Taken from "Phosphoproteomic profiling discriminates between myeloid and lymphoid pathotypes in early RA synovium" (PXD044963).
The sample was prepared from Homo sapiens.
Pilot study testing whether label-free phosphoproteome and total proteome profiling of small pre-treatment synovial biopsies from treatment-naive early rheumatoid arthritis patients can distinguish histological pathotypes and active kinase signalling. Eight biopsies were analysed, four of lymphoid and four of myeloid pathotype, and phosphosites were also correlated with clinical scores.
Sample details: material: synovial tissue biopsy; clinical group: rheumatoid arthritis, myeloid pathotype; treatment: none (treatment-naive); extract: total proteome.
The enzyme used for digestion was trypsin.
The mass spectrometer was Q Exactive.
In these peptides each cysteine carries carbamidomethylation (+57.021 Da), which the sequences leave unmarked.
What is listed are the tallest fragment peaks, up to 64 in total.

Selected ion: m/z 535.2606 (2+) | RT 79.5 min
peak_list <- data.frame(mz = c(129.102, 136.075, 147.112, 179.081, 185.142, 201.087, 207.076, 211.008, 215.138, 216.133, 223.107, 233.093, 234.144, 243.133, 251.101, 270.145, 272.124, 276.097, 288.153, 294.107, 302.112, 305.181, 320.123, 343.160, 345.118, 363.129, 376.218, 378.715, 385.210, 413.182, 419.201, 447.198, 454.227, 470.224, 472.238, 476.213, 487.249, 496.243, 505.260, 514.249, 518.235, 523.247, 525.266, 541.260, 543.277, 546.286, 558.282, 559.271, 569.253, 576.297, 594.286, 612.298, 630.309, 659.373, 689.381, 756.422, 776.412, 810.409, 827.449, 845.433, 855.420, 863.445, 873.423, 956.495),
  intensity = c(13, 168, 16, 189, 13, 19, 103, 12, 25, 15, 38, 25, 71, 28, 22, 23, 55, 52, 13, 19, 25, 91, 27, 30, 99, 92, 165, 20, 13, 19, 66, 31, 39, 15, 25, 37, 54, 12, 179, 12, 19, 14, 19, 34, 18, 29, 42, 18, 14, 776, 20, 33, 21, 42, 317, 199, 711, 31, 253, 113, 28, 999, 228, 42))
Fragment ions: 147.112 [y1 +K] | 234.144 [y2 +S] | 305.181 [y3 +A] | 376.218 [y4 +A] | 505.260 [y5 +E] | 576.297 [y6 +A] | 689.381 [y7 +L] | 776.412 [y8 +S] | 863.445 [y9 +S] | 207.076 [b1 +[Carbamyl]-Y] | 294.107 [b2 +S] | 129.102 [y1-H2O] | 216.133 [y2-H2O] | 288.153 [y3-NH3] | 487.249 [y5-H2O] | 558.282 [y6-H2O] | 559.271 [y6-NH3] | 845.433 [y9-H2O] | 276.097 [b2-H2O] | 363.129 [b3-H2O] | 476.213 [b4-H2O] | 179.081 [a1] | 201.087 [AE internal] | 272.124 [AEA internal] | 343.160 [AEAA internal] | 385.210 [LAEA internal] | 136.075 [imm Y]
Interpretation: [Carbamyl]-YSSLAEAASK
Chance of being right: 0.85
Also possible: another sequence or form (prob. 0.15)
Modifications: carbamylation on the N-terminus | Molecular formula: C45H72N12O18 | Precursor mass error: -2.0 ppm | Bonds covered: 9 of 9 | Protein's organism: Homo sapiens | Stretches of unproven order: none